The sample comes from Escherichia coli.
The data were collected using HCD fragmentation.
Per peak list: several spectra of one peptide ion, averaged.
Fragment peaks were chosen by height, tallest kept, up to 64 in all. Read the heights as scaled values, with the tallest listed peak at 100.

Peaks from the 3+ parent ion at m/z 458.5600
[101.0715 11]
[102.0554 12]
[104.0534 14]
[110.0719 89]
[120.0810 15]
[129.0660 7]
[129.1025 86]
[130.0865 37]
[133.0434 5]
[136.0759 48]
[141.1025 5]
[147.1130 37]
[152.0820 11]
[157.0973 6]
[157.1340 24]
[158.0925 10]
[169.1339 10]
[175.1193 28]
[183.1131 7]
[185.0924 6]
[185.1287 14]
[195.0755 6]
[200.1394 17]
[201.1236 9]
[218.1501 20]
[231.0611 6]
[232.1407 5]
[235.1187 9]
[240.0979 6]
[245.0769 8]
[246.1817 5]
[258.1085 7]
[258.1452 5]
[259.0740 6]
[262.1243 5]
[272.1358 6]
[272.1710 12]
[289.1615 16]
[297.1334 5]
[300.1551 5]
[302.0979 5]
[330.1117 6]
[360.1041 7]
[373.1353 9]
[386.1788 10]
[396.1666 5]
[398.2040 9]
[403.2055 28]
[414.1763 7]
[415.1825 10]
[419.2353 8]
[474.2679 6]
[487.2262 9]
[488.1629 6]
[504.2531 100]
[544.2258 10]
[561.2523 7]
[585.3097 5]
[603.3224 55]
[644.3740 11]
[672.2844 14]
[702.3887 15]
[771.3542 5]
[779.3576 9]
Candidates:
1. LADDEQVVTNGGR - 99%
Modifications: none
Formula: C55H92N18O23
Calculated mass: 1372.6583 Da
Explained intensity: 42%
Cleavages seen: 11 of 12
Protein's organism: Escherichia coli
Explained peaks:
101.0715	Q immonium
102.0554	E immonium
157.1340	a2
158.0925	y1-NH3
175.1193	y1
185.1287	b2
232.1407	y2
272.1358	y3-NH3
289.1615	y3
300.1551	b3
302.0979	int ADD
360.1041	int DDE
373.1353	int DEQ
386.1788	y4-NH3
403.2055	y4
415.1825	b4
487.2262	y5-NH3
488.1629	int DDEQ
504.2531	y5
544.2258	b5
585.3097	y6-H2O
603.3224	y6
672.2844	b6
702.3887	y7
771.3542	b7